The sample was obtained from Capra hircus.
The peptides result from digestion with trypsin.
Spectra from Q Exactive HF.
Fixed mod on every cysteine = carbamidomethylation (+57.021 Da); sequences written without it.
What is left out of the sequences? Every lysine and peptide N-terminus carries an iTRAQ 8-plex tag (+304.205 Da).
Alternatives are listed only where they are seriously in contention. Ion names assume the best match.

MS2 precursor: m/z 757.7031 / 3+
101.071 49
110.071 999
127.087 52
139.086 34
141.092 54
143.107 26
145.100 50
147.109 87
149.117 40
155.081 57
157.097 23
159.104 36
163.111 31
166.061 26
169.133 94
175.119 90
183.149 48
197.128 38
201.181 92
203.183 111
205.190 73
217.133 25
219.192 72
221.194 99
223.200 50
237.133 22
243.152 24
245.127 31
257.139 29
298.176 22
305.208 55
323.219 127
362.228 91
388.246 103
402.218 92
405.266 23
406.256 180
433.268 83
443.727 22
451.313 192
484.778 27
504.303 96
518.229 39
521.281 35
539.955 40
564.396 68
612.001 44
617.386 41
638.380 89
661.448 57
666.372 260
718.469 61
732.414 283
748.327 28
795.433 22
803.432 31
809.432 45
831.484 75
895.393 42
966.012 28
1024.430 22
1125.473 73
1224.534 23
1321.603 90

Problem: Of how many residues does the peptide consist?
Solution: 16 residues in total.

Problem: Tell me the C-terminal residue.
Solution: Residue: arginine (R).

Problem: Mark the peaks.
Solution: 110.071 imm(H), 169.133 internal PV-28, 175.119 y1, 197.128 internal PV, 217.133 internal FP-28, 245.127 internal FP, 298.176 internal PVT, 402.218 b4^2, 406.256 b1, 518.229 y4, 638.380 a3, 666.372 b3, 748.327 y6, 803.432 b4, 895.393 y7, 1024.430 y8, 1125.473 y9, 1224.534 y10, 1321.603 y11

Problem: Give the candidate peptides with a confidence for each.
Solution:
1) TPYHFPVTEFTENNDR: 0.99

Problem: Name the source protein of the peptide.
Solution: Clusterin (LOC102182127, A0A452E2Y0), residues 259 to 274; it is shared, with other genes numbering 1.